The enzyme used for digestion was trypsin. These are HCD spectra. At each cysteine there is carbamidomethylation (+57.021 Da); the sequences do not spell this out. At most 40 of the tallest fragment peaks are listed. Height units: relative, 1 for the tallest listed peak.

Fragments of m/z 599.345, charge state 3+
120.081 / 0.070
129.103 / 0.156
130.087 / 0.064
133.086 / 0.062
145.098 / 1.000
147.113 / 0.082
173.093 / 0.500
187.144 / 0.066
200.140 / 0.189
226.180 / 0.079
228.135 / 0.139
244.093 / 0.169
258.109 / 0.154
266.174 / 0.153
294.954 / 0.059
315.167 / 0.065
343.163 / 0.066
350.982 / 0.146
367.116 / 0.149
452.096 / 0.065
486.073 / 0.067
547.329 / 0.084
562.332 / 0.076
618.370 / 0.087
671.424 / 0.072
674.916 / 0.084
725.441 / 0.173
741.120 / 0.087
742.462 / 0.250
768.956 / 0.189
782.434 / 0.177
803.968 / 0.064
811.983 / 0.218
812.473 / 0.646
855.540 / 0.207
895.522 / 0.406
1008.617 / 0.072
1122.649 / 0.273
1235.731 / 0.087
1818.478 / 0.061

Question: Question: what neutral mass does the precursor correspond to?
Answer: The m/z less the proton mass (1.00728), all multiplied by 3, is 1795.013 Da.

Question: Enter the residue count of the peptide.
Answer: Number of residues: 16.

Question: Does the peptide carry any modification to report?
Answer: No modification to report.

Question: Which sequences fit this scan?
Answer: TASSTLLNILFRFGQK (0.90)

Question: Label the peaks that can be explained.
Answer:
120.081  immonium F
129.103  y1-H2O
130.087  y1-NH3
145.098  a2
147.113  y1
173.093  b2
200.140  int(LN-CO)
228.135  int(LN)
315.167  y3-NH3
618.370  y10²⁺
674.916  y11²⁺
725.441  y12²⁺
768.956  y13²⁺
782.434  y6
803.968  y14-NH3²⁺
812.473  y14²⁺
895.522  y7
1008.617  y8
1122.649  y9
1235.731  y10

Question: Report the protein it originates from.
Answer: Galactosylceramide sulfotransferase (GAL3ST1, Q99999), residues 86 to 101.